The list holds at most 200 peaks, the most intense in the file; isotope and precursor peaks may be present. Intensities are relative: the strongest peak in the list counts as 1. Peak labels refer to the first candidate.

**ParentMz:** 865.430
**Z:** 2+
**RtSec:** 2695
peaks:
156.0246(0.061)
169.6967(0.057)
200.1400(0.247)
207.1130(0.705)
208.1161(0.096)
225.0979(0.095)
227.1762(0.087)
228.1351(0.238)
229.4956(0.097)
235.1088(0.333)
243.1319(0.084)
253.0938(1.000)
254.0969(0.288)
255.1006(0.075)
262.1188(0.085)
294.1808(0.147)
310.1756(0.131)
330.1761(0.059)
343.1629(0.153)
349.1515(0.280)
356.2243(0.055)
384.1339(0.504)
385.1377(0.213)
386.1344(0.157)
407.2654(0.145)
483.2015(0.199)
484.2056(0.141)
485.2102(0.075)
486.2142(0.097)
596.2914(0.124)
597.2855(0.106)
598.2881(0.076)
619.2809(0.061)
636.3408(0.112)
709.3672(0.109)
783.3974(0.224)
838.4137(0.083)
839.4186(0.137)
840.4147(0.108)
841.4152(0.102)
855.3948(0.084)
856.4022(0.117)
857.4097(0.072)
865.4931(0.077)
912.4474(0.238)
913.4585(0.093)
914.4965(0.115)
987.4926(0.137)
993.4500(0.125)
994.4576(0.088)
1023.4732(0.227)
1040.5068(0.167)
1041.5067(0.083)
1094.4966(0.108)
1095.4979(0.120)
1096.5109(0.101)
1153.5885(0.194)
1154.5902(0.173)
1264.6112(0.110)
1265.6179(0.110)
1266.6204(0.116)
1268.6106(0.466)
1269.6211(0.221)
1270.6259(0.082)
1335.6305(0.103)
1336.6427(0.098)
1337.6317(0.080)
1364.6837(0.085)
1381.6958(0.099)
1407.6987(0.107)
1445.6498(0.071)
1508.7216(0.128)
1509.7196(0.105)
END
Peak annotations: y2 at 294.1808; y3 at 407.2654; y5 at 636.3408; y6 at 783.3974; y7 at 912.4474; y8 at 1040.5068; y9 at 1153.5885; y10 at 1268.6106; y11 at 1381.6958; b2 at 235.1088; b3 at 349.1515; y8-NH3 at 1023.4732; y11-NH3 at 1364.6837; a2 at 207.1130; int. NLD at 343.1629; a2 iso1 at 208.1161; y7 iso1 at 913.4585; y8 iso1 at 1041.5067; y9 iso1 at 1154.5902; y10 iso1 at 1269.6211; y10 iso2 at 1270.6259
Best hit: SFNLDLQEFNDLFK
Confidence in the match: 99%
Modified residues: none
Calculated mass: 1728.8359 Da
Backbone bonds with an ion: 10 of 13
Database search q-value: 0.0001
Likely co-fragmented peptide: DHMVLLEFVTAAGITHGMDELYK, 3+, precursor 864.10. Ions: b2 at 253.0938; y2 at 310.1756; b3 at 384.1339; b4 at 483.2015; b6 at 709.3672; b7 at 838.4137; y7 at 855.3948

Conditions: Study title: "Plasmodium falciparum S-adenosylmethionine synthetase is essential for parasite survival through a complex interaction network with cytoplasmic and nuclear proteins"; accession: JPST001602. The sample: organism: Plasmodium falciparum; strain: NF54; extract: streptavidin pull-down of biotinylated proteins; method: nanoLC-MS/MS Orbitrap Exploris 480 DDA positive mode. Digest: trypsin. Frag. method: HCD.